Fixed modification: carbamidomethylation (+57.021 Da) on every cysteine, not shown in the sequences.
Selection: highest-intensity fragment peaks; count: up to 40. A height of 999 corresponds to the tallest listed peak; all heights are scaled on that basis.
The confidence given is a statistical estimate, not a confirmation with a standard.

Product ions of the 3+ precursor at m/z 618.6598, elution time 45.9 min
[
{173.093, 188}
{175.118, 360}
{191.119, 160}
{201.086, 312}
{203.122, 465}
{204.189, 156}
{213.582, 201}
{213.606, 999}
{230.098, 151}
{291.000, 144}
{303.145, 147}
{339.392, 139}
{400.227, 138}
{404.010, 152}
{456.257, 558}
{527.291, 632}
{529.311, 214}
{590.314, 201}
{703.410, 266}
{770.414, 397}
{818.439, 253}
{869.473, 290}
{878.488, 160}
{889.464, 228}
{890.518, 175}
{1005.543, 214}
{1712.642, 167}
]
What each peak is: 527.291 is y5 | 456.257 is y4 | 770.414 is b7 | 175.118 is y1 | 869.473 is b8 | 590.314 is y11-H2O^2
Proposed sequence: DRNTGLLVMNNVAPPSR
Confidence: very likely
Alternative assignments: none in contention
Modifications: none | Formula: C77H132N26O25S | Monoisotopic mass: 1852.9578 Da | Error: -0.1 ppm | Share of listed intensity explained: 33% | Backbone bonds with an ion: 5 of 16 | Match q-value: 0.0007 | Stretches of unproven order: D1-L7, M9-V12, P14-S16

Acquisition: The sample is from Mycobacterium tuberculosis. Sample details: material: cells; medium: Middlebrook 7H9 with OADC; extract: whole-cell lysate, in-gel trypsin digest. Proteins were proteolysed with trypsin. The measurements were made on Q Exactive.